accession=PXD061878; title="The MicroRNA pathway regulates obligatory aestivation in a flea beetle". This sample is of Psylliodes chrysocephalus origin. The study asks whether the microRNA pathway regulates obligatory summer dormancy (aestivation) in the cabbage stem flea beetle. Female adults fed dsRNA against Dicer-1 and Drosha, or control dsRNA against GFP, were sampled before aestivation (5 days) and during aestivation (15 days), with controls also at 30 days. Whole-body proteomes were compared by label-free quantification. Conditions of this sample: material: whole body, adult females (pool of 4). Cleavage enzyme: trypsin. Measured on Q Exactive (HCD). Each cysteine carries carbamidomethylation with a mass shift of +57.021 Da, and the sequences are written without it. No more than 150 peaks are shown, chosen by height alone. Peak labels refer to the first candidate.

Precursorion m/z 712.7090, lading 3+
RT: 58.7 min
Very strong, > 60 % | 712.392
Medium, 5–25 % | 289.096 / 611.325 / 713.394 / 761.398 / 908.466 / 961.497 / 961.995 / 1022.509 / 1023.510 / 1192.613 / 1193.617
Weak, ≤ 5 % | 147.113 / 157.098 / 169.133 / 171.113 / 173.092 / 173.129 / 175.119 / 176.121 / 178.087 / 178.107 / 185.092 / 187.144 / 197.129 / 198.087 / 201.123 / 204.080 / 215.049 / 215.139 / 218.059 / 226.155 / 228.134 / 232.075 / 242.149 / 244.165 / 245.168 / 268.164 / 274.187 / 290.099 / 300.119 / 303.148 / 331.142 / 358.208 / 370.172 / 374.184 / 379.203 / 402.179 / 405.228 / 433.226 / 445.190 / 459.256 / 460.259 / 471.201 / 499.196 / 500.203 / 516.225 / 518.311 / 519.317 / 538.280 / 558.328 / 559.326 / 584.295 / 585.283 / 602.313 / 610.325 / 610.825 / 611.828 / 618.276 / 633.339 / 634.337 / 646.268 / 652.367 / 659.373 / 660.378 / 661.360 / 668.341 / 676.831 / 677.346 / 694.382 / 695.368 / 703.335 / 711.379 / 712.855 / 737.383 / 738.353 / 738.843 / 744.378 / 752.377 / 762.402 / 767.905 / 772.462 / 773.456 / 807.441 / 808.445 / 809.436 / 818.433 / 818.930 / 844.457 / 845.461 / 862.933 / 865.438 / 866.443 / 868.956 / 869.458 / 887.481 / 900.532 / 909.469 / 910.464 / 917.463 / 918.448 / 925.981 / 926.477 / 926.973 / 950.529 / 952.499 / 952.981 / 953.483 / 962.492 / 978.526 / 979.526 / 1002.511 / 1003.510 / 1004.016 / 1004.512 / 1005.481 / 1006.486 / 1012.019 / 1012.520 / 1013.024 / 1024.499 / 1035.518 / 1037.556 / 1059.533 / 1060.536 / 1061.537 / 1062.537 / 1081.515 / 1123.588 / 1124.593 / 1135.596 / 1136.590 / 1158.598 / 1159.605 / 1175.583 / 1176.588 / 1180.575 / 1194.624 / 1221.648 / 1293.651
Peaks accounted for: no assignments
Sequences that fit: unknown